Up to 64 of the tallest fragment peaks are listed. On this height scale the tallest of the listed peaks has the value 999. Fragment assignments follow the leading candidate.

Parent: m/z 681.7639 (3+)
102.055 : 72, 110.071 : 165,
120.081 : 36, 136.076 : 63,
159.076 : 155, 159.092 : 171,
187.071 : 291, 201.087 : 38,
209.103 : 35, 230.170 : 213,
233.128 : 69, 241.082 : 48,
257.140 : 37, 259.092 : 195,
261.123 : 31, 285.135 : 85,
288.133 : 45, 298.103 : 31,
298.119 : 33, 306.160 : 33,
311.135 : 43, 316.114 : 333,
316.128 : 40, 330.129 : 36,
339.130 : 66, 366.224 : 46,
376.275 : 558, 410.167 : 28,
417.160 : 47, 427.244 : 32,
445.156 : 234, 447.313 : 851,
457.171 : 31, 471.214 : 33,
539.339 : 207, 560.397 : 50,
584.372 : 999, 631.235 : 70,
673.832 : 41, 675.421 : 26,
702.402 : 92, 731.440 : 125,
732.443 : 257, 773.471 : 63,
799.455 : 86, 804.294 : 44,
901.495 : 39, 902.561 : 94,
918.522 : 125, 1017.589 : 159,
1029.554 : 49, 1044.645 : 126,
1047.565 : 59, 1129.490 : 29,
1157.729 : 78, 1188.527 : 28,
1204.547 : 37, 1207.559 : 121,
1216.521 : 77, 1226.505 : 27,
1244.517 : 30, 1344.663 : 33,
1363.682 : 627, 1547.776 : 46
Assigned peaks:
| m/z | ion |
|---|---|
| 376.275 | y1 |
| 447.313 | y2 |
| 773.471 | y5 |
| 1044.645 | b5 |
| 1157.729 | b6 |
| 102.055 | imm. E |
| 230.170 | whole tag |
Best candidate: (tmt)-VK(tmt)TQEIIPTQAK(tmt) 90%
PTMs: a TMT 6/10/11-plex tag on the N-terminus, a TMT 6/10/11-plex tag on K2 and a TMT 6/10/11-plex tag on K12 | Mass error: -0.5 ppm | Bonds covered: 5 of 11 | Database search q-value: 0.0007 | Measured neutral mass: 2042.270 Da | Order not fixed by the main ion series: V1-E5, P8-Q10

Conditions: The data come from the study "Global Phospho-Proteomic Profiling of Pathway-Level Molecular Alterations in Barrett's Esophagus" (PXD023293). Sample source (organism): Homo sapiens. Experimental condition: material: esophageal biopsy; multiplexed: Barrett's esophagus, paired adjacent normal and non-Barrett's control biopsies. The proteins underwent trypsin digestion. The spectra were recorded on Q Exactive HF-X. Processing: isotope clusters collapsed and converted to charge 1; other peaks left as measured.